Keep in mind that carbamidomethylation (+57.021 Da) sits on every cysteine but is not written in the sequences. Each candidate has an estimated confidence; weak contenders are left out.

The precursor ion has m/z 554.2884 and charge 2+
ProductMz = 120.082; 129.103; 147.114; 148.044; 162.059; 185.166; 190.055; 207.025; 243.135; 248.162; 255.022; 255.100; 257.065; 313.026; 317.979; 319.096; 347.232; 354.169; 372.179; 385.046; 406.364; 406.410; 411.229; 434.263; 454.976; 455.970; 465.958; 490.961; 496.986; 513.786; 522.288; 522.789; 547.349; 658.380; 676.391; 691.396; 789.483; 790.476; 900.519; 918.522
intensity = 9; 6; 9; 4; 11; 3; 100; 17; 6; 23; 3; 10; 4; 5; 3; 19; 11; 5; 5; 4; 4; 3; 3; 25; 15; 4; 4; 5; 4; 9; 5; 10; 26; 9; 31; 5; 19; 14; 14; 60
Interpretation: [+42.0106]-M[+15.9949]ELELSVTK
Probability correct: 99%
Modifications: acetylation on the N-terminus and oxidation on M1
Share of listed intensity explained: 75%
From protein: Putative ciliary rootlet coiled-coil protein-like 1 protein (CROCCP2, Q86T23)
Taxon: Homo sapiens
Measured neutral mass: 1106.562 Da
What each peak is: 129.10 y1-18; 147.11 y1; 162.06 a1; 190.06 b1; 243.14 internal-EL; 248.16 y2; 255.10 b2-64; 319.10 b2; 347.23 y3; 354.17 internal-ELE-18; 372.18 internal-ELE; 434.26 y4; 522.29 parent-64^2; 547.35 y5; 658.38 y6-18; 676.39 y6; 789.48 y7; 900.52 y8-18; 918.52 y8

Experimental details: Sample from Homo sapiens. Proteins were cut into peptides with trypsin. Note that fragmentation was by HCD.